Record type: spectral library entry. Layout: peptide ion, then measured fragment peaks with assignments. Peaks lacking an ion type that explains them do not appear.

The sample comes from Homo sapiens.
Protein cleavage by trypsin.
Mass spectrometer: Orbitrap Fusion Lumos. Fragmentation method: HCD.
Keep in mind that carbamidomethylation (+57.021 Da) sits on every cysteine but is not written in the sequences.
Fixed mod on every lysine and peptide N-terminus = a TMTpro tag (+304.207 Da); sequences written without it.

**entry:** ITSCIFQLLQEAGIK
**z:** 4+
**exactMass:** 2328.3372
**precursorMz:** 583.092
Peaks
120.0809/27 = Imm-F
242.1497/13 = internal AGI
258.1082/10 = internal EAG
282.7061/5 = y(2)(2+)
305.2144/6 = intact tag
389.2184/9 = internal IFQ
418.2985/17 = b(1)
451.3202/100 = y(1)
519.3466/11 = b(2)
564.4033/8 = y(2)
588.3685/7 = y(8)(2+)
606.3788/11 = b(3)
621.4261/39 = y(3)
692.4642/11 = y(4)
738.4159/5 = a(4)
748.3969/4 = b(4)-H2O
766.4088/37 = b(4)
821.5109/7 = y(5)
879.4937/38 = b(5)
1026.5616/15 = b(6)
Est. probability: 99%

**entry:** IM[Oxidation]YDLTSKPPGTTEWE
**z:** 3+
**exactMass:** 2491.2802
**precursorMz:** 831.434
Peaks
136.0757/3 = Imm-Y
148.0605/3 = y(1)
159.0916/21 = Imm-W
279.0972/3 = internal YD
305.2143/22 = intact tag
334.1397/11 = y(2)
353.1815/5 = internal PPGT
390.3033/9 = a(1)
418.2986/18 = b(1)
454.2295/4 = internal PPGTT
486.2189/4 = internal PGTTE
501.3351/3 = b(2)-CH4SO
520.3411/4 = internal SK
565.3339/9 = b(2)
583.2717/15 = internal PPGTTE
621.3887/2 = internal TSK
672.2972/2 = internal PGTTEW
728.3963/3 = b(3)
734.4712/3 = internal LTSK
779.4257/9 = b(4)-CH4SO
779.9431/14 = b(8)-H2O(2+)
780.4409/15 = b(8)-NH3(2+)
788.9477/45 = b(8)(2+)
819.3507/11 = y(7)
843.4232/13 = b(4)
892.5092/3 = b(5)-CH4SO
898.3925/7 = y(8)-H2O
916.4025/100 = y(8)
956.5068/5 = b(5)
993.5553/4 = b(6)-CH4SO
1057.5570/4 = b(6)
1080.5865/6 = b(7)-CH4SO
1144.5897/4 = b(7)
Est. probability: 99%

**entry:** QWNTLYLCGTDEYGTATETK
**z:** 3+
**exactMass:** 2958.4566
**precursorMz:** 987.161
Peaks
136.0757/20 = Imm-Y
245.0767/6 = internal DE
274.1224/6 = internal LC
305.2141/15 = intact tag
433.2735/19 = b(1)
434.1343/16 = internal CGTD
451.3199/46 = y(1)
552.3676/72 = y(2)
619.3522/10 = b(2)
663.4022/8 = y(3)-H2O
681.4106/28 = y(3)
733.3956/18 = b(3)
782.4574/61 = y(4)
816.4316/13 = b(4)-H2O
834.4429/50 = b(4)
853.4948/36 = y(5)
919.5327/11 = a(5)
929.5101/16 = b(5)-H2O
936.5393/6 = y(6)-H2O
947.5268/88 = b(5)
954.5424/12 = y(6)
993.5516/18 = y(7)-H2O
1011.5636/38 = y(7)
1082.5973/13 = a(6)
1092.5717/6 = b(6)-H2O
1110.5898/100 = b(6)
1156.6100/9 = y(8)-H2O
1174.6273/17 = y(8)
1223.6742/66 = b(7)
1383.7059/17 = b(8)
1418.6987/7 = y(10)
1541.7653/6 = b(10)
1656.7922/6 = b(11)
1785.8427/12 = b(12)
Est. probability: 99%

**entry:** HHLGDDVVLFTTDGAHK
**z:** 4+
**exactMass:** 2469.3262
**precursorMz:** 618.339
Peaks
110.0713/52 = Imm-H
120.0808/10 = Imm-F
223.1550/3 = internal HL-CO
251.1501/4 = internal HL
288.0824/7 = internal GDD
290.1697/54 = b(2)(2+)
294.6930/36 = y(2)(2+)
305.2142/11 = intact tag
330.2114/4 = y(3)(2+)
346.7119/16 = b(3)(2+)
358.7226/19 = y(4)(2+)
375.2227/9 = b(4)(2+)
387.1508/10 = internal GDDV
401.1666/5 = internal LGDD
414.2787/13 = a(1)
416.2362/5 = y(5)(2+)
432.7361/17 = b(5)(2+)
442.2736/81 = b(1)
451.3203/42 = y(1)
466.7599/7 = y(6)(2+)
490.2496/100 = b(6)(2+)
508.2785/3 = y(7)-H2O(2+)
517.2839/14 = y(7)(2+)
539.7839/62 = b(7)(2+)
551.3376/8 = a(2)
579.3328/22 = b(2)
581.8130/5 = y(8)-H2O(2+)
588.3792/33 = y(2)
589.3180/44 = b(8)(2+)
614.0871/4 = precursor-NH3(4+)
638.3544/4 = y(9)-H2O(2+)
645.8601/19 = b(9)(2+)
647.3601/19 = y(9)(2+)
659.4166/6 = y(3)
696.8938/10 = y(10)(2+)
697.3956/11 = y(10)(2+) iso1
716.4376/16 = y(4)
831.4647/10 = y(5)
889.9647/4 = y(14)(2+)
890.4673/8 = y(14)(2+) iso1
932.5122/10 = y(6)
979.4924/5 = b(6)
1033.5597/14 = y(7)
1078.5608/5 = b(7)
1177.6279/5 = b(8)
1180.6281/12 = y(8)
1293.7126/8 = y(9)
1392.7822/3 = y(10)
Est. probability: 99%